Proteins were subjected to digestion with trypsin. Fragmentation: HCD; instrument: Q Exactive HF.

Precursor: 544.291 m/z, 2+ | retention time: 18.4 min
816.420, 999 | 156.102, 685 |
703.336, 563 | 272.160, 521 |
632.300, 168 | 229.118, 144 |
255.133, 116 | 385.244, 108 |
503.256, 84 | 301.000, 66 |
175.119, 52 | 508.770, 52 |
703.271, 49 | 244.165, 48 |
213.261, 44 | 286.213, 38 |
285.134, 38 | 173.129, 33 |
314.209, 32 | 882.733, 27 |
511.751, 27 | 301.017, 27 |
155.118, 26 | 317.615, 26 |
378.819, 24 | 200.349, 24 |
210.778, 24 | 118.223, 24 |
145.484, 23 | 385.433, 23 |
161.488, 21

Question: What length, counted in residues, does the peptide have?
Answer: It has 9 residues.

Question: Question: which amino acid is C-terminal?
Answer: The residue is arginine (R).

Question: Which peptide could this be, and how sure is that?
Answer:
#1 AK(lac)LAEQAER | 0.90

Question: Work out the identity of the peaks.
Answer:
  175.119 y1
  244.165 a2
  255.133 b2-NH3
  272.160 b2
  286.213 int. K(lac)L-CO
  314.209 int. K(lac)L
  385.244 b3
  503.256 y4
  508.770 y8 2+
  632.300 y5
  703.336 y6
  816.420 y7

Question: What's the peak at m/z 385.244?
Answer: The ion b3 gives the peak at m/z 385.244; it corresponds to the first 3 residues (AKL), charge 1+.

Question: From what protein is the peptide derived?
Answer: 14-3-3 protein epsilon (LOC113210698, A0A6J1SUP0, Frankliniella occidentalis), residues 11 to 19 (not unique: other genes encoding it, 3).